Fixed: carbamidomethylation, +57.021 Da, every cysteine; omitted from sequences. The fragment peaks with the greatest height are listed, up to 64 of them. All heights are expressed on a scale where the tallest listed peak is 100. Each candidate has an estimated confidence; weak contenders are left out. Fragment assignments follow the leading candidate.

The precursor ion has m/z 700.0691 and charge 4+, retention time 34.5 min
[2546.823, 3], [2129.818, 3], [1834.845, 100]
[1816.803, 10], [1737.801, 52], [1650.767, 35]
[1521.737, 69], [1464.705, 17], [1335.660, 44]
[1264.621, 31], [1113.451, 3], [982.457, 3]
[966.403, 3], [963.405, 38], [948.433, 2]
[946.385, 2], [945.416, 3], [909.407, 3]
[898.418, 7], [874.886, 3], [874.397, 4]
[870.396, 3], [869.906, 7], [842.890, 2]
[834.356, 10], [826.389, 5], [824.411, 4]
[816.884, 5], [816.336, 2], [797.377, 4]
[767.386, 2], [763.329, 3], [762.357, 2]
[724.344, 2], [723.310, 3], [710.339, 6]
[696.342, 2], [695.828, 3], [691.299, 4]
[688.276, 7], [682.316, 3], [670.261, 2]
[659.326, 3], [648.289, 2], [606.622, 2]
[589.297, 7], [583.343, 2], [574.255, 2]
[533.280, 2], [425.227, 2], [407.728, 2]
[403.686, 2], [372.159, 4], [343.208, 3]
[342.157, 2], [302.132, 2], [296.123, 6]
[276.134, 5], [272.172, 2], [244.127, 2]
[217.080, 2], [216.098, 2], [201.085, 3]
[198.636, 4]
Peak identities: 201.085: internal-AE; 217.080: internal-SE; 244.127: internal-DK; 276.134: b2; 343.208: y3; 407.728: y7^2; 574.255: b10^2; 589.297: y10^2; 648.289: b5; 659.326: y12-H2O^2; 724.344: y13-NH3^2; 763.329: b6; 816.336: b7-H2O; 816.884: y15-H2O^2; 834.356: b7; 909.407: y17-NH3^2; 946.385: b8-NH3; 963.405: b8; 982.457: y18^2; 1264.621: y11; 1335.660: y12; 1464.705: y13; 1521.737: y14; 1650.767: y15; 1737.801: y16; 1834.845: y17
Sequence: FQDKEDAEPSEGEASSFEEVSRPAR
Confidence: 0.99
Modifications: none
Formula: C117H177N33O47
Theoretical neutral mass: 2796.2475 Da
Bond coverage: 14 of 24
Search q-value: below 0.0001
Species: Sordaria macrospora

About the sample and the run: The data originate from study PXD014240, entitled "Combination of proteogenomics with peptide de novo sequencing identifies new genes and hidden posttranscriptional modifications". Sample organism: Sordaria macrospora. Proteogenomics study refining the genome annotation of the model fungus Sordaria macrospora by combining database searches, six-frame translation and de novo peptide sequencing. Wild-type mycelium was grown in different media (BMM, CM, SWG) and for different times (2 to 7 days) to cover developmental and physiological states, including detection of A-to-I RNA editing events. The sample: strain: R19027 (wild type); genotype: wild type; genome: PRJNA391581; material: mycelium; time: 7 days; medium: BMM liquid medium; method: trypsin digestion, pH 8. Proteins were cut into peptides with trypsin.